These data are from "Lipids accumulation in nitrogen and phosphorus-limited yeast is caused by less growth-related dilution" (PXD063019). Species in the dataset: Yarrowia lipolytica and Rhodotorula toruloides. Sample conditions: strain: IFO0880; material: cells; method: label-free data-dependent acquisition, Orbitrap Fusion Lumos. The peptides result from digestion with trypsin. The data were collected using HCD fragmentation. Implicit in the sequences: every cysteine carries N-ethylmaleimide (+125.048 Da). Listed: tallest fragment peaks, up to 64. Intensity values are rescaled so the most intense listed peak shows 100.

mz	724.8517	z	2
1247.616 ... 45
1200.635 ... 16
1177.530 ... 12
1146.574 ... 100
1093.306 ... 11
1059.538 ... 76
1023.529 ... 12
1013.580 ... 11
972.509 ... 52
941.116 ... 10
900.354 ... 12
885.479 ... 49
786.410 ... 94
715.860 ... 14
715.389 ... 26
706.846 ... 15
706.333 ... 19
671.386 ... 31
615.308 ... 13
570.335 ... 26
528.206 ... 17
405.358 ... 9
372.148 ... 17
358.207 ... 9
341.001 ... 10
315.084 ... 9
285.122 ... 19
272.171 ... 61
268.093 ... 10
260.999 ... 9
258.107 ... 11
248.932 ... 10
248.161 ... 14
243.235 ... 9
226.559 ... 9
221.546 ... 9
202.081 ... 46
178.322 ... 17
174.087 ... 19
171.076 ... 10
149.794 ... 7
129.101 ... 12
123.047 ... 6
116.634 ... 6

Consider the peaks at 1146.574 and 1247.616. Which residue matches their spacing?
Gap 101.042: threonine (T), residue mass 101.048.

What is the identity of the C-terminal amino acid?
The residue is arginine (R).

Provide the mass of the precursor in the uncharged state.
1447.689 Da, found by subtracting 1.00728 from the m/z and multiplying the difference by 2.

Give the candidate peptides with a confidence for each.
NSTSSSVDTANIPR [99%]

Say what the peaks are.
{"272.171": "y2", "570.335": "y5", "671.386": "y6", "786.410": "y7", "885.479": "y8", "972.509": "y9", "1059.538": "y10", "1146.574": "y11", "1247.616": "y12", "202.081": "b2", "1177.530": "b12", "615.308": "y12-18^2", "285.122": "b3-18", "372.148": "b4-18", "174.087": "a2"}

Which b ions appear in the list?
b2 and b12.